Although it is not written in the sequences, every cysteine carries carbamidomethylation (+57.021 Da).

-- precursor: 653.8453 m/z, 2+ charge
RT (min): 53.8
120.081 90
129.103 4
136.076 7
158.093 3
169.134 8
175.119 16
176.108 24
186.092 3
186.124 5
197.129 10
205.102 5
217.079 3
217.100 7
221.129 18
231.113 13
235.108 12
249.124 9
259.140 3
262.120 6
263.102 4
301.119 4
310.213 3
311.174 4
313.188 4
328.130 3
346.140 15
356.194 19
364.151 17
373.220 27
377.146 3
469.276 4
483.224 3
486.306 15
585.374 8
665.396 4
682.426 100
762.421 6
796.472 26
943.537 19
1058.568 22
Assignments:
120.081,immonium F
158.093,y1-NH3
169.134,internal PV-CO
175.119,y1
197.129,internal PV
221.129,a2
231.113,b2-H2O
235.108,internal DF-CO
249.124,b2
259.140,y2-NH3
262.120,internal FN
263.102,internal DF
310.213,internal PVL
311.174,internal NPV
346.140,b3-H2O
356.194,y3-NH3
364.151,b3
373.220,y3
377.146,internal DFN
469.276,y4-NH3
486.306,y4
585.374,y5
665.396,y6-NH3
682.426,y6
796.472,y7
943.537,y8
1058.568,y9
Possible identities:
1. FTDFNPVLPTR [99%]
Modifications: none
Molecular formula: C61H91N15O17
Monoisotopic mass: 1305.6717 Da
Precursor error: +3.3 ppm
Share of listed intensity explained: 86%
Backbone bonds with an ion: 8 of 10
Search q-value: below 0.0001

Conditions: Experimental condition: material: cell pellet. The enzyme used for digestion was trypsin. Acquired on Q Exactive.